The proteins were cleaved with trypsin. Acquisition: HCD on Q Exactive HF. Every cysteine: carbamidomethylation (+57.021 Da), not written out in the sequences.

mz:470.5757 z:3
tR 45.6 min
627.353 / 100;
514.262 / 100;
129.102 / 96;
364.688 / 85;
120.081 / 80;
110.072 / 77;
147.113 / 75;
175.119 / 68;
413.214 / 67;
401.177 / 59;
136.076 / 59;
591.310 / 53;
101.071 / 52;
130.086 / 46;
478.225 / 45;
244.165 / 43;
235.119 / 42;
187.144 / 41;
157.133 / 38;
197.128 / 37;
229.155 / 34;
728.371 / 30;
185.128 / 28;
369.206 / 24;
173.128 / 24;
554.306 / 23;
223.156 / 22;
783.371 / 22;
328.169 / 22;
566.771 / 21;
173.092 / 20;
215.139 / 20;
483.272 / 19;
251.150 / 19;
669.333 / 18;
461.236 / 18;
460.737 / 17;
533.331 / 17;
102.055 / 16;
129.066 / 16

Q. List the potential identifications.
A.
* REDLLNN[Deamidated]AAHAGK - 0.95

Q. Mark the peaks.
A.
102.055: imm E
110.072: imm H
129.102: y(1)-H2O
130.086: y(1)-NH3
147.113: y(1)
401.177: b(3)
483.272: y(5)
514.262: b(4)
554.306: y(6)
627.353: b(5)
669.333: y(7)
783.371: y(8)

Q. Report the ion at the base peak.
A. Ion b(5) is the peak at m/z 627.353: the first 5 residues (REDLL), charge 1+.